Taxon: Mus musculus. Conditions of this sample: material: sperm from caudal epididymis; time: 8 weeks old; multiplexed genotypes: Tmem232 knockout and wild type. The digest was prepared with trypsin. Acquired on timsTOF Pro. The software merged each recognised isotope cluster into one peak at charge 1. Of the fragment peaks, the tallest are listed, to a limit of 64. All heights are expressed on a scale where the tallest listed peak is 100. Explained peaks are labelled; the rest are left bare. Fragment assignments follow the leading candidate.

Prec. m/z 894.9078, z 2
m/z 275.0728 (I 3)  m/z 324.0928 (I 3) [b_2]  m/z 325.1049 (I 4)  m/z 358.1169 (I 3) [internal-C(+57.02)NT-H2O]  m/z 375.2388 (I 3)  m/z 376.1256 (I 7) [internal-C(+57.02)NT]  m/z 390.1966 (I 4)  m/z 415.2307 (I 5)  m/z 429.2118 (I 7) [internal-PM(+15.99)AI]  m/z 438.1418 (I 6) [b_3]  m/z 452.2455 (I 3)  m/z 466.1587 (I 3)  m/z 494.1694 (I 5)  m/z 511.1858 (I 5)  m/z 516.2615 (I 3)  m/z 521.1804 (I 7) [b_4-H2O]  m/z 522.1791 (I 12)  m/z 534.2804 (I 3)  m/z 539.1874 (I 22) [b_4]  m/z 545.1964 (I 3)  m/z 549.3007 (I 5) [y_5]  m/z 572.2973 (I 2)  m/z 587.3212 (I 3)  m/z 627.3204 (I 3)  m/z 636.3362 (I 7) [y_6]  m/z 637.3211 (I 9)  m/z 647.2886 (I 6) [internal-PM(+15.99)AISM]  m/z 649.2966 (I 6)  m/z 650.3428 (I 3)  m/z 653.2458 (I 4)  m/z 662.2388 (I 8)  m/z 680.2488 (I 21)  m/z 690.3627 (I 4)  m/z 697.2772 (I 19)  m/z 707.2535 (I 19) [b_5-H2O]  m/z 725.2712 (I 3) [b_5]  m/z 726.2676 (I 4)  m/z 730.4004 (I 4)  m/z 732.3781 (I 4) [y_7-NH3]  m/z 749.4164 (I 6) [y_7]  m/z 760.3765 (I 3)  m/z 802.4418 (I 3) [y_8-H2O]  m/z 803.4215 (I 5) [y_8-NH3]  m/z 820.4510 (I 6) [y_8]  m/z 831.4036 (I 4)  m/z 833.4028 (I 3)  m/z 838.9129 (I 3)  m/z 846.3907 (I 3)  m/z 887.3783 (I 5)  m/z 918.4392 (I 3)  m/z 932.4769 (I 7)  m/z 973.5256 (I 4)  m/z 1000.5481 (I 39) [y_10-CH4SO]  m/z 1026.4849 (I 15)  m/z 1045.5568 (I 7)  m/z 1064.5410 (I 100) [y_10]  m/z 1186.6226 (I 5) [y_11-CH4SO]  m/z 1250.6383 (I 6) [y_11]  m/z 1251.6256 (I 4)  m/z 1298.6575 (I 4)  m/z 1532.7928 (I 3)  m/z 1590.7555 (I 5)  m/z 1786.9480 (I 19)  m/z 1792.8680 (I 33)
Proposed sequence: YC(+57.02)NTWPM(+15.99)AISMLASK
Confidence: almost certain
Could also be: -
Chemical formula: C78H121N19O23S3; Calculated mass: 1787.8045 Da; Precursor mass error: -1.9 ppm; Explained intensity: 50%; From protein: Sorbitol dehydrogenase (Sord, Q64442); Residues: 300-314